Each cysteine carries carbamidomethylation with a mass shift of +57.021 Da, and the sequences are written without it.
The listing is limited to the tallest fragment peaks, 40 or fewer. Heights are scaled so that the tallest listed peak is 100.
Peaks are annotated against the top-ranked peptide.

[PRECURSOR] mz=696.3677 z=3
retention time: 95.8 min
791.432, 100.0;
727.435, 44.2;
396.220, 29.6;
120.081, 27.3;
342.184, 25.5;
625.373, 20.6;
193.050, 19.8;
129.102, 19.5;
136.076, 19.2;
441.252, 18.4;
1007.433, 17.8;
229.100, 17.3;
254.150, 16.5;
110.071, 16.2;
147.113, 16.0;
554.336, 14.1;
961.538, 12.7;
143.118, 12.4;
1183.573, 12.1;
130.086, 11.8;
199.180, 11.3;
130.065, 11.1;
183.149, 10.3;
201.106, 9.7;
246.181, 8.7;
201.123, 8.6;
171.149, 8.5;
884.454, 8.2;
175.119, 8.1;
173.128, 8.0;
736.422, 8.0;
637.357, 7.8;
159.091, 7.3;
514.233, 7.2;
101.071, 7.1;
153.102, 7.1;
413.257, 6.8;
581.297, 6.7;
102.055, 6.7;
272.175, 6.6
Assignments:
mz,ion
147.113,y1 +K
581.297,y5
791.432,y7 +PI
396.220,y7²⁺
961.538,y9 +GI
229.100,b2 +PM
342.184,b3 +L
441.252,b4 +V
554.336,b5 +L
625.373,b6 +A
884.454,b9 +SGD
1183.573,b12 +NQG
129.102,y1-H2O
130.086,y1-NH3
727.435,y7-CH4SO
201.106,a2
413.257,a4
173.128,SI-CO internal
201.123,SI internal
101.071,imm(Q)
Peptide: PMLVLASGDNQGIPIM[Oxidation]SSIK
Confidence: 0.99
Alternative assignments: -
Theoretical neutral mass: 2086.0802 Da | Precursor error: +0.5 ppm | Cleavages seen: 11 of 19 | Species: Homo sapiens

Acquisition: The sample was sourced from Homo sapiens. Experimental condition: extract: depleted plasma, basic reversed-phase peptide fraction; fraction: 5. The proteins underwent trypsin digestion. Method used for fragmentation: HCD.